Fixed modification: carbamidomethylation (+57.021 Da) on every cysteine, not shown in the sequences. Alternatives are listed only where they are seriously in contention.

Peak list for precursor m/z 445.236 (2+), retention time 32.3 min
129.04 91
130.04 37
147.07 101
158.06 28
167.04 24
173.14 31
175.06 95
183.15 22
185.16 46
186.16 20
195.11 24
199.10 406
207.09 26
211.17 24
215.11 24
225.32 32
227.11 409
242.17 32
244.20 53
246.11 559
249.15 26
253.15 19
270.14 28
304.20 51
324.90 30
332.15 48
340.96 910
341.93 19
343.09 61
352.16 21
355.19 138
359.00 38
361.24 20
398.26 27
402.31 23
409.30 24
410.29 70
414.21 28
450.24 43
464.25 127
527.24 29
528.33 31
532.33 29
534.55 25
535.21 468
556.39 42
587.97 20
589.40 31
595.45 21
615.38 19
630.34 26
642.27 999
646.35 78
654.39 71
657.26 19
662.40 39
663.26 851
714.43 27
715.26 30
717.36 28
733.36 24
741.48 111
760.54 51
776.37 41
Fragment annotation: 175.06 -> y1 +R, 304.20 -> y2 +E, 464.25 -> y3 +C, 535.21 -> y4 +A, 663.26 -> y5 +Q, 776.37 -> y6 +L, 227.11 -> b2 +LL, 355.19 -> b3 +Q, 715.26 -> b6 +ACE, 158.06 -> y1-NH3, 409.30 -> b4-NH3, 199.10 -> a2, 398.26 -> a4
Interpretation: LLQACER [0.99]
PTMs: only the fixed ones
Calculated mass: 888.4487 Da
Bond coverage: 6 of 6
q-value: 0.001
Neutral mass: 888.457 Da
Stretches of unproven order: none

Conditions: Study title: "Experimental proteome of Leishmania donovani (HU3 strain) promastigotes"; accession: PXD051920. The biological material was derived from Leishmania donovani. The sample was digested using trypsin. Mass spectrometer: LTQ Orbitrap Velos. The fragment scans are low resolution (about ±0.5 m/z).